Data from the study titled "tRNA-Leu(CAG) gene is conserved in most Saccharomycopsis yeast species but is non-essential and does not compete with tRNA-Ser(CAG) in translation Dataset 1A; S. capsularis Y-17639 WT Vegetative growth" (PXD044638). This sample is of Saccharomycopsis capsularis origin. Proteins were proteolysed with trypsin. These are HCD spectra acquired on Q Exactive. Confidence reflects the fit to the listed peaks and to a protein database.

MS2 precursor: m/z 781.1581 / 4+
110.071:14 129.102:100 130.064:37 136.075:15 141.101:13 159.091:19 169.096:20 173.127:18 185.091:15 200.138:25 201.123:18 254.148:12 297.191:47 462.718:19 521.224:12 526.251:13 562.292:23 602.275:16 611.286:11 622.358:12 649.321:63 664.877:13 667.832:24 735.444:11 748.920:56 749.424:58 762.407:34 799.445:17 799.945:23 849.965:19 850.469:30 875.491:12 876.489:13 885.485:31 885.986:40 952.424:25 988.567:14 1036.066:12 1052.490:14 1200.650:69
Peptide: GTLEGHNGWVTSLATTPAKPDLLLSGSRDK
Reliability: highly likely
PTMs: none
Elemental formula: C136H221N39O45
Precursor error: -5.5 ppm
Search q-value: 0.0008
Source protein: Small ribosomal subunit protein RACK1 (DASC09_035280, A0AAV5QN41)
Neutral mass: 3120.603 Da
Annotation:
110.07	imm H
129.10	y1-18
159.09	imm W
169.10	y4^3
173.13	int VT-28
200.14	int AK
201.12	int VT
254.15	b3-18
297.19	int PAK
526.25	b10^2
562.29	y5
611.29	b12-18^2
649.32	y6
664.88	y12^2
667.83	b13-18^2
748.92	y14^2
749.42	y14^2 iso1
762.41	y7
799.45	y15^2
799.95	y15^2 iso1
849.97	y16^2
850.47	y16^2 iso1
875.49	y8
876.49	y17-18^2
885.49	y17^2
885.99	y17^2 iso1
952.42	b9
988.57	y9
1036.07	y20^2
1200.65	y11